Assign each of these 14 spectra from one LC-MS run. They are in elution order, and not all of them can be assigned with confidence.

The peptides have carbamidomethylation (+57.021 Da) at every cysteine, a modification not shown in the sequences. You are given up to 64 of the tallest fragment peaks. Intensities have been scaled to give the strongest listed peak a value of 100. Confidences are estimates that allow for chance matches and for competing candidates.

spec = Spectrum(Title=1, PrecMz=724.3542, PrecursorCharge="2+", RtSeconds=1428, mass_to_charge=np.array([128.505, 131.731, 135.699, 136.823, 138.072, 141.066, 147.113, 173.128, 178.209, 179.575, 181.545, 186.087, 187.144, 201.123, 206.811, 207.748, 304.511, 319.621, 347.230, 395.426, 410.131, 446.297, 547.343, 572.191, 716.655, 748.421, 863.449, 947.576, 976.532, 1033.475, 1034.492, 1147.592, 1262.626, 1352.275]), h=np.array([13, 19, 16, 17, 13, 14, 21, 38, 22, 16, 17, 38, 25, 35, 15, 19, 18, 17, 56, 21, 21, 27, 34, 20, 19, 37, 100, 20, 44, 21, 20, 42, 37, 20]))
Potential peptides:
  ANDGNLDSNTVTVK - 99%
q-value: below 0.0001 | Protein match: Conserved repeat domain protein (Fjoh_3952, A5FCV7) | Species: Flavobacterium johnsoniae | Neutral mass: 1446.694 Da
Annotation: 147.113 (y1); 347.230 (y3); 446.297 (y4); 547.343 (y5); 748.421 (y7); 863.449 (y8); 976.532 (y9); 1147.592 (y11); 1262.626 (y12); 186.087 (b2); 173.128 (int(TV-CO)); 201.123 (int(TV))

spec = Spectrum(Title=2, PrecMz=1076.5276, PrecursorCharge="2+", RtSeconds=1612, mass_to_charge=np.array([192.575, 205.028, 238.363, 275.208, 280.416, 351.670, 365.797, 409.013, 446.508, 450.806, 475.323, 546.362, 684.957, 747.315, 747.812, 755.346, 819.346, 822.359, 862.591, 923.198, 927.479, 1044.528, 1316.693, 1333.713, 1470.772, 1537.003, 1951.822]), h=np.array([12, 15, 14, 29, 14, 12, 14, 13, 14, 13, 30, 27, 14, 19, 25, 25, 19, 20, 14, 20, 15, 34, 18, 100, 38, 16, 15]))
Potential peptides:
  AYM[Oxidation]NSVHPDYNNAIASLKK - 90%
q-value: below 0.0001 | Protein match: TPR repeat-containing protein (Fjoh_0488, A5FMN9) | Species: Flavobacterium johnsoniae | Neutral mass: 2151.041 Da
Annotation: 275.208 (y2); 475.323 (y4); 546.362 (y5); 1333.713 (y12); 1470.772 (y13); 819.346 (b7); 747.315 (b13++); 1316.693 (y12-NH3); 755.346 (b7-CH4SO); 1044.528 (prec-CH4SO++); 747.812 (b13++ 13C)

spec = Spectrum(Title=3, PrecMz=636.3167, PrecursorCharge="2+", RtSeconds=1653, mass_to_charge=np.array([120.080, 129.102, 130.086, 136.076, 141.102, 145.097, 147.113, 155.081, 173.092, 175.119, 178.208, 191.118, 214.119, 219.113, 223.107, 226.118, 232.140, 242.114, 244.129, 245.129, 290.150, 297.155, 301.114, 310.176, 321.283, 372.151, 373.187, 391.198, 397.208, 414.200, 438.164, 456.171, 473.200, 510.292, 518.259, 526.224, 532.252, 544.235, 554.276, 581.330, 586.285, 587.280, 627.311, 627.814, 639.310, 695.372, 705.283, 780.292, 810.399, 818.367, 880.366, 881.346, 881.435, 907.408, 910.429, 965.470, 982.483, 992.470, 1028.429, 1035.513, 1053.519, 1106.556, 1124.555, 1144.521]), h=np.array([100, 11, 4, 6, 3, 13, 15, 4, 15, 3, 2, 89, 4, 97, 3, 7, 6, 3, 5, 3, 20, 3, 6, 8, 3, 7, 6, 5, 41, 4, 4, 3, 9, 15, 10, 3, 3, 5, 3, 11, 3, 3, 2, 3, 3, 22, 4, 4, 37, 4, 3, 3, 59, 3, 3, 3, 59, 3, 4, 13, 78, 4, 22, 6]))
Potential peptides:
  FAATADNAISYK - 99%
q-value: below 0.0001 | Protein match: Candidate beta-glycosidase Glycoside hydrolase family 16 (Fjoh_2434, A5FH59) | Species: Flavobacterium johnsoniae | Neutral mass: 1270.619 Da
Annotation: 147.113 (y1); 310.176 (y2); 397.208 (y3); 510.292 (y4); 581.330 (y5); 695.372 (y6); 810.399 (y7); 881.435 (y8); 982.483 (y9); 1053.519 (y10); 1124.555 (y11); 219.113 (b2); 290.150 (b3); 391.198 (b4); 129.102 (y1-H2O); 130.086 (y1-NH3); 1035.513 (y10-H2O); 518.259 (y10-H2O++); 1106.556 (y11-H2O); 373.187 (b4-H2O); 191.118 (a2); 627.311 (prec-H2O++); 145.097 (int(AT-CO)); 155.081 (int(AT-H2O)); 173.092 (int(AT)); 226.118 (int(AAT-H2O)); 244.129 (int(AAT)); 301.114 (int(ADN)); 372.151 (int(ADNA)); 414.200 (int(DNAI)); 120.080 (imm F); 136.076 (imm Y); 627.814 (prec-H2O++ 13C)

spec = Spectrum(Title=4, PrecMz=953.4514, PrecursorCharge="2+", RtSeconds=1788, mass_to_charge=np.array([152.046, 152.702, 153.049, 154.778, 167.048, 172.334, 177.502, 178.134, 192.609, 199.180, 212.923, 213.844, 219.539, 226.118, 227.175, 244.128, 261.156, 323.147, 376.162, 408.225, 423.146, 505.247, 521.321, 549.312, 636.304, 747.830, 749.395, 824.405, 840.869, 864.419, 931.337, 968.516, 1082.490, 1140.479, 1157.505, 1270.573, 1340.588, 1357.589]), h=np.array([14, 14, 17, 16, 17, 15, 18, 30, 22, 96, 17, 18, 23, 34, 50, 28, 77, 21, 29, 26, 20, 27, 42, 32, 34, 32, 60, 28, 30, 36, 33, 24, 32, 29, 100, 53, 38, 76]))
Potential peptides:
  IIANHSGMSMDINNFNK - 99%
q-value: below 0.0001 | Protein match: Beta-1,3-glucanase-like protein Glycoside hydrolase family 64 (Fjoh_4176, A5FC90) | Species: Flavobacterium johnsoniae | Neutral mass: 1904.888 Da
Annotation: 261.156 (y2); 408.225 (y3); 636.304 (y5); 749.395 (y6); 864.419 (y7); 1082.490 (y9); 1357.589 (y12); 747.830 (y13++); 227.175 (b2); 549.312 (b5); 824.405 (b8); 1157.505 (b11); 1270.573 (b12); 244.128 (y2-NH3); 505.247 (y4-NH3); 1140.479 (b11-NH3); 199.180 (a2); 521.321 (a5); 323.147 (int(ANH)); 376.162 (int(NNF))

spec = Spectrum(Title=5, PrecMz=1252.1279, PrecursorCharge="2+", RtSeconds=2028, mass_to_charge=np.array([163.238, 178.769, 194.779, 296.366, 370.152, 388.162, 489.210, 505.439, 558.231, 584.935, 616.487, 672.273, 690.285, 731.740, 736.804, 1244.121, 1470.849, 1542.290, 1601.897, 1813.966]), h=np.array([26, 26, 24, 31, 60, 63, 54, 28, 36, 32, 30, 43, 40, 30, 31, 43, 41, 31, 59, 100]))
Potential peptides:
  SYHTSNPDMSALTLEREPITLK - 60%
Neutral mass: 2502.241 Da
Annotation: 1470.849 (y13); 1601.897 (y14); 1813.966 (y16); 388.162 (b3); 489.210 (b4); 690.285 (b6); 370.152 (b3-H2O); 558.231 (b5-H2O); 672.273 (b6-H2O)

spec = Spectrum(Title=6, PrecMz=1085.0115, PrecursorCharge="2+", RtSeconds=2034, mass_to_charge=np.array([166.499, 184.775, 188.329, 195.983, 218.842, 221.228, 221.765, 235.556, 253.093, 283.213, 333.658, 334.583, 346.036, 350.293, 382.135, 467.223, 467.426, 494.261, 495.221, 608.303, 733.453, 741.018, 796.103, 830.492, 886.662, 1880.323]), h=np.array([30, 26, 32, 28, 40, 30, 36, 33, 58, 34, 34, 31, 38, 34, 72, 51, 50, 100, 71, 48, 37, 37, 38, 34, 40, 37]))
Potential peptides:
  HDEIIVGDQEVNYYPSYK - 90%
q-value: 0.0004 | Protein match: VWFA domain-containing protein (Fjoh_2058, A5FI82) | Species: Flavobacterium johnsoniae | Neutral mass: 2168.008 Da
Annotation: 494.261 (y4); 253.093 (b2); 382.135 (b3); 495.221 (b4); 608.303 (b5); 467.223 (a4)

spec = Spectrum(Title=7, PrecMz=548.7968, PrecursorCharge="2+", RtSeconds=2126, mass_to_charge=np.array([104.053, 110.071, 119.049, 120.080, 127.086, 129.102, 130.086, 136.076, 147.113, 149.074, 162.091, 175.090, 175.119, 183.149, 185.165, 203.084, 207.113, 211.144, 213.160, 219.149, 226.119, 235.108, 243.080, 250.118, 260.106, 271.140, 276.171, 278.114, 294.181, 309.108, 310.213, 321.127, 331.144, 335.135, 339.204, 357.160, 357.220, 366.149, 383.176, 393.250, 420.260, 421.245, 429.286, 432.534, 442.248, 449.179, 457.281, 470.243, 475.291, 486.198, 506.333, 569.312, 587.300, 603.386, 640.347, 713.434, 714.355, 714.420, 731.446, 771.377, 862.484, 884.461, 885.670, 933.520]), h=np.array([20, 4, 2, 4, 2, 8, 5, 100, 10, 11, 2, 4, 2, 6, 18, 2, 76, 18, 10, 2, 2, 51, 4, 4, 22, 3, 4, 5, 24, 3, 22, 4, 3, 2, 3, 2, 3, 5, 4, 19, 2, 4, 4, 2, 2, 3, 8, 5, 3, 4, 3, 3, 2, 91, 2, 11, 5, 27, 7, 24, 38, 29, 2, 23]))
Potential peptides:
  YAMQPLVFK - 99%
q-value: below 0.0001 | Protein match: Peptidase S41, subfamily S41A unassigned peptidases (Fjoh_0093, A5FNT1) | Species: Flavobacterium johnsoniae | Neutral mass: 1095.579 Da
Annotation: 147.113 (y1); 294.181 (y2); 393.250 (y3); 506.333 (y4); 603.386 (y5); 731.446 (y6); 862.484 (y7); 933.520 (y8); 235.108 (b2); 366.149 (b3); 129.102 (y1-H2O); 130.086 (y1-NH3); 276.171 (y2-H2O); 714.420 (y6-NH3); 207.113 (a2); 175.090 (int(AM-CO)); 183.149 (int(PL-CO)); 185.165 (int(LV-CO)); 203.084 (int(AM)); 211.144 (int(PL)); 213.160 (int(LV)); 226.119 (int(QP)); 260.106 (int(MQ)); 310.213 (int(PLV)); 331.144 (int(AMQ)); 339.204 (int(QPL)); 357.160 (int(MQP)); 457.281 (int(PLVF)); 470.243 (int(MQPL)); 104.053 (imm M); 120.080 (imm F); 136.076 (imm Y)

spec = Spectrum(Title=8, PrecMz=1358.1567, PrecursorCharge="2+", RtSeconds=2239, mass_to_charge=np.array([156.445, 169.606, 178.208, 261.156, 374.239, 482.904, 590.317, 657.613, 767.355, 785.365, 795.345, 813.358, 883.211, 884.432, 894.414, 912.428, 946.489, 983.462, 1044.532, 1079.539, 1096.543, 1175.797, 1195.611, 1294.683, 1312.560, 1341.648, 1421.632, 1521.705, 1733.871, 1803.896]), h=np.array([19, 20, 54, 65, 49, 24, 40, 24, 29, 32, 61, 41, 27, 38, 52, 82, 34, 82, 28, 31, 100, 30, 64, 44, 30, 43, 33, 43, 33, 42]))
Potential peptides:
  ELSCVSHVALVVDESGSLDQSEINK - 90%
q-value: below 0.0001 | Protein match: PKD domain containing protein (Fjoh_0604, A5FMD4) | Species: Flavobacterium johnsoniae | Neutral mass: 2714.299 Da
Annotation: 261.156 (y2); 374.239 (y3); 590.317 (y5); 946.489 (y8); 1421.632 (y13); 1803.896 (y17); 813.358 (b7); 912.428 (b8); 983.462 (b9); 1096.543 (b10); 1195.611 (b11); 1294.683 (b12); 795.345 (b7-H2O); 894.414 (b8-H2O); 785.365 (a7); 884.432 (a8)

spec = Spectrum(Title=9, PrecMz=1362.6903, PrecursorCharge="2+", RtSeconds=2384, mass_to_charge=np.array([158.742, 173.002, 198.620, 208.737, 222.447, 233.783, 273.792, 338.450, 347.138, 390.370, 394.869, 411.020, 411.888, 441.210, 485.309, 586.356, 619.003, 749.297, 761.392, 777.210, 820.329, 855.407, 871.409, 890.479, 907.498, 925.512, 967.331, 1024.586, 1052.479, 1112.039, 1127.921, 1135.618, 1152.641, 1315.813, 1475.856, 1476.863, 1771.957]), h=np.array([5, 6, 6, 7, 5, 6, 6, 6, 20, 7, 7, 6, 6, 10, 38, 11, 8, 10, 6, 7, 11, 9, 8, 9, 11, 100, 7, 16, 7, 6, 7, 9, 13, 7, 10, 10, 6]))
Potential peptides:
  M[Oxidation]AQICEAVENSPLIQVPQNTPQIK - 90%
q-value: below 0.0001 | Protein match: Pyruvate kinase (Fjoh_1141, A5FKV1) | Species: Flavobacterium johnsoniae | Neutral mass: 2723.366 Da
Annotation: 485.309 (y4); 586.356 (y5); 925.512 (y8); 1024.586 (y9); 1152.641 (y10); 1475.856 (y13); 347.138 (b3); 749.297 (b6); 820.329 (b7); 907.498 (y8-H2O); 1135.618 (y10-NH3); 855.407 (b8-CH4SO); 441.210 (int(PQNT)); 1476.863 (y13 13C)

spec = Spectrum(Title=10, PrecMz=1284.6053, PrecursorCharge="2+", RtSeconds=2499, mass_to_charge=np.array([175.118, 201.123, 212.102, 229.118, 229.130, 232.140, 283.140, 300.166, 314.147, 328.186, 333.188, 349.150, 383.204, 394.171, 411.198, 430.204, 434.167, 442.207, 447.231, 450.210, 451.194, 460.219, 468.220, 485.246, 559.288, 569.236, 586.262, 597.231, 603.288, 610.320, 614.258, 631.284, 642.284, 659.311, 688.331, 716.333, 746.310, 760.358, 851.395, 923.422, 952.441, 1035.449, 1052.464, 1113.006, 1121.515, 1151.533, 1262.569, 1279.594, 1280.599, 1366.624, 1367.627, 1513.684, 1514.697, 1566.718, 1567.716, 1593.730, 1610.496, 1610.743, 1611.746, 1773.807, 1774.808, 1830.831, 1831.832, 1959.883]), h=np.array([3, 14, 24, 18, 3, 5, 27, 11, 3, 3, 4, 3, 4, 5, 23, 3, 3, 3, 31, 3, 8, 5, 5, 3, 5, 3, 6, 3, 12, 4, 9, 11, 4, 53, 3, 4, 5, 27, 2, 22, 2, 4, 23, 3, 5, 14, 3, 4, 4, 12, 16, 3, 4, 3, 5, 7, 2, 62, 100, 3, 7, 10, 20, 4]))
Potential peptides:
  DLVPNAQGYPFSQVEYTPDNTGR - 99%
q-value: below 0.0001 | Protein match: YD repeat protein (Fjoh_0606, A5FMC0) | Species: Flavobacterium johnsoniae | Neutral mass: 2567.196 Da
Annotation: 175.118 (y1); 232.140 (y2); 333.188 (y3); 447.231 (y4); 659.311 (y6); 760.358 (y7); 923.422 (y8); 1052.464 (y9); 1151.533 (y10); 1279.594 (y11); 1366.624 (y12); 1513.684 (y13); 1610.743 (y14); 1773.807 (y15); 1830.831 (y16); 229.118 (b2); 328.186 (b3); 610.320 (b6); 430.204 (y4-NH3); 642.284 (y6-NH3); 1262.569 (y11-NH3); 1593.730 (y14-NH3); 201.123 (a2); 212.102 (int(PN)); 283.140 (int(PNA)); 314.147 (int(NAQ)); 349.150 (int(QGY)); 411.198 (int(PNAQ)); 460.219 (int(PFSQ)); 468.220 (int(PNAQG)); 559.288 (int(PFSQV)); 631.284 (int(PNAQGY)); 688.331 (int(PFSQVE)); 1280.599 (y11 13C); 1367.627 (y12 13C); 1514.697 (y13 13C); 1611.746 (y14 13C); 1774.808 (y15 13C); 1831.832 (y16 13C)

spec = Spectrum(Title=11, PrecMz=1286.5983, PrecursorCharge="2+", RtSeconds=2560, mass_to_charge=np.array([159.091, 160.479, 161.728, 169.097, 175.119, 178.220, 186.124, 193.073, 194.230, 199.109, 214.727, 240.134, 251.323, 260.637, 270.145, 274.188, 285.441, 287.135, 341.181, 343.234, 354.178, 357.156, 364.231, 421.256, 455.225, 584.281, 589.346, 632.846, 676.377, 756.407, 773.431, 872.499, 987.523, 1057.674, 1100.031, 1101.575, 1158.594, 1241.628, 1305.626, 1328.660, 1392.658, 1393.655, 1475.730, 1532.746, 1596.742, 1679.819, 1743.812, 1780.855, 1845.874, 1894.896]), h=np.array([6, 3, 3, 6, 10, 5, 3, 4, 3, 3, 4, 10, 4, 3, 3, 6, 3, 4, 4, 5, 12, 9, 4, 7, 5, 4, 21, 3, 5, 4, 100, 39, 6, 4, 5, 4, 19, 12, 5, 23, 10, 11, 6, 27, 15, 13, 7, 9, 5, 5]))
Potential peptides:
  WSTPAANTFGFSM[Oxidation]GNDVPSPAFVR - 99%
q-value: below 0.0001 | Protein match: RagB/SusD domain protein (Fjoh_4094, A5FCG9) | Species: Flavobacterium johnsoniae | Neutral mass: 2571.182 Da
Annotation: 175.119 (y1); 274.188 (y2); 421.256 (y3); 589.346 (y5); 676.377 (y6); 773.431 (y7); 872.499 (y8); 987.523 (y9); 1101.575 (y10); 1158.594 (y11); 1305.626 (y12); 1392.658 (y13); 1596.742 (y15); 1743.812 (y16); 756.407 (y7-NH3); 1241.628 (y12-CH4SO); 1328.660 (y13-CH4SO); 1475.730 (y14-CH4SO); 1532.746 (y15-CH4SO); 1679.819 (y16-CH4SO); 1780.855 (y17-CH4SO); 357.156 (b3-H2O); 169.097 (int(PA)); 199.109 (int(TP)); 240.134 (int(PAA)); 270.145 (int(TPA)); 287.135 (int(ANT)); 341.181 (int(TPAA)); 354.178 (int(PAAN)); 455.225 (int(PAANT)); 159.091 (imm W); 1393.655 (y13 13C)

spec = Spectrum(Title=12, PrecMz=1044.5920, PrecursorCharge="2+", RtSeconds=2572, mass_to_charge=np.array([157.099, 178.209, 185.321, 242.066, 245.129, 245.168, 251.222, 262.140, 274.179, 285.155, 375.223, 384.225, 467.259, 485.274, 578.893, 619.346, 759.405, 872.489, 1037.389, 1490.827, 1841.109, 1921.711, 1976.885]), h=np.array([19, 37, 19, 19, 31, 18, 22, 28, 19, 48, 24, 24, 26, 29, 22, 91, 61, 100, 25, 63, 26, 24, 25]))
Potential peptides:
  GLNVTIPYKEQIIPFLDK - 90%
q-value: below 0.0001 | Protein match: Shikimate dehydrogenase substrate binding, N-terminal domain protein (Fjoh_2589, A5FGQ5) | Species: Flavobacterium johnsoniae | Neutral mass: 2087.169 Da
Annotation: 262.140 (y2); 375.223 (y3); 619.346 (y5); 1490.827 (y12); 285.155 (b3); 384.225 (b4); 485.274 (b5); 467.259 (b5-H2O); 245.129 (int(PF)); 759.405 (int(PYKEQI))

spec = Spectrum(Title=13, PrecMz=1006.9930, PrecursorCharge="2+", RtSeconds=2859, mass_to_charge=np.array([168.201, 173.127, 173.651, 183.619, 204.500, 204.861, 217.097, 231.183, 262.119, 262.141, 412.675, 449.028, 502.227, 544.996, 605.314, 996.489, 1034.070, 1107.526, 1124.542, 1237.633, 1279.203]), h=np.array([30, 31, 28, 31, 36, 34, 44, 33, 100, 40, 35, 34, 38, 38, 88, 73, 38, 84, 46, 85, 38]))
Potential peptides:
  FNANESLIQYIDTELDK - 90%
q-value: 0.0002 | Protein match: Phosphoglucomutase/phosphomannomutase alpha/beta/alpha domain I (Fjoh_0112, A5FNR5) | Species: Flavobacterium johnsoniae | Neutral mass: 2011.971 Da
Annotation: 262.141 (y2); 605.314 (y5); 996.489 (y8); 1124.542 (y9); 1237.633 (y10); 262.119 (b2); 1107.526 (y9-NH3)

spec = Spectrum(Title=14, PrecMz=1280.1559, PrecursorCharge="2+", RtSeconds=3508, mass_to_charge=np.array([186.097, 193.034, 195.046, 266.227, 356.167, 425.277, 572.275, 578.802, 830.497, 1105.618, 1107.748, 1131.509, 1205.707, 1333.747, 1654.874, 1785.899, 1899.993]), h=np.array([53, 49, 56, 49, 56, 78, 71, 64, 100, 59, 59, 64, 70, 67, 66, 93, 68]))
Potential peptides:
  YDAPTLIMSYAEVQFLLAEASVK - 60%
Neutral mass: 2558.297 Da
Annotation: 830.497 (y8); 1105.618 (y10); 1333.747 (y12); 1654.874 (y15); 1785.899 (y16); 425.277 (int(PTLI))

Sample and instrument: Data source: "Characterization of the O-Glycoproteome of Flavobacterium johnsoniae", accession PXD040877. Organism of origin: Flavobacterium johnsoniae UW101. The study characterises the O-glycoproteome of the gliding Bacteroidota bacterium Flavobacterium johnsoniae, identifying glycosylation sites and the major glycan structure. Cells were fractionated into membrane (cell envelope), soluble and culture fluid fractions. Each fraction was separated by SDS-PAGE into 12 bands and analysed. Enzyme used for proteolysis: trypsin. The experiment used Orbitrap Fusion Lumos as its mass spectrometer.